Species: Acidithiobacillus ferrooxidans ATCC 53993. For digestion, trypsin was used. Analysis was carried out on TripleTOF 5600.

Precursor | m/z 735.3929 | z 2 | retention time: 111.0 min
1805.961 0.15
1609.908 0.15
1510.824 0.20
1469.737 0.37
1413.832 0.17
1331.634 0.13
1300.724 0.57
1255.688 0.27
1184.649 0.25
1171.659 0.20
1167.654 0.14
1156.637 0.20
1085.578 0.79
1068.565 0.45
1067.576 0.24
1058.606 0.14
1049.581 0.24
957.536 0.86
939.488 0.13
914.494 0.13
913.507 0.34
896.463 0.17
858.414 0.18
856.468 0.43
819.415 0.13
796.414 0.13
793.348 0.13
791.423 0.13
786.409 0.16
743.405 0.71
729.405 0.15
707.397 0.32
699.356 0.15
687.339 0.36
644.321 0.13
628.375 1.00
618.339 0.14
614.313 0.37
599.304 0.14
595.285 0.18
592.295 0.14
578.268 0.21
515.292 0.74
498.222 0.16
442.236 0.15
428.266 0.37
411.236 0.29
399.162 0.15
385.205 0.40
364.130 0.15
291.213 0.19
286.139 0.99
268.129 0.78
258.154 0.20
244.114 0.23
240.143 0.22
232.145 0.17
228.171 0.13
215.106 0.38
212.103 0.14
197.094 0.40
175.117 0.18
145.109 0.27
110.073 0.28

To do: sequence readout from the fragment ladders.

Precursor m/z = 735.3929, charge = 2+, neutral mass = 1468.771 Da.

y ladder, read from the C-terminal end, beginning with water plus a proton (19.018):
y1 175.117: +156.099 = R
y2 232.145: +57.028 = G
y4 428.266: +196.121 = a gap that could be P + V
y5 515.292: +87.026 = S
y6 628.375: +113.083 = L/I
y7 743.405: +115.030 = D
y9 957.536: +214.131 = a gap that could be L/I + T
y10 1085.578: +128.042 = Q
y11 1184.649: +99.071 = V
y12 1255.688: +71.039 = A
The gap from the last y ion to the whole peptide (MH+) is 214.09, which corresponds to a gap that could be D + V

b series, read from the N-terminus, starting from a proton (1.007):
b2 215.106: +214.099 = a gap that could be D + V
b3 286.139: +71.033 = A
b4 385.205: +99.066 = V
b6 614.313: +229.108 = a gap that could be Q + T

Joining the ladders at b 614.313 and y 957.536: 101.06 = T
Joining the ladders at b 614.313 and y 743.405: 113.07 = L/I

Result: [214.099]AVQTLDLS[196.121]GR, incomplete where a mass is shown. Read L as L or I.

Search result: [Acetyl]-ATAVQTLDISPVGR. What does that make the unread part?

The gap of 214.099 is [Acetyl]-AT, calculated 214.095.
The gap of 196.121 is PV, calculated 196.121.
The peptide's calculated mass is 1468.789 Da.

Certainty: 99%
Fragment annotation:
  175.117 y1
  197.094 b2-H2O
  215.106 b2
  232.145 y2
  268.129 b3-H2O
  286.139 b3
  385.205 b4
  411.236 y4-NH3
  428.266 y4
  515.292 y5
  614.313 b6
  628.375 y6
  743.405 y7
  957.536 y9
  1067.576 y10-H2O
  1068.565 y10-NH3
  1085.578 y10
  1167.654 y11-NH3
  1184.649 y11
  1255.688 y12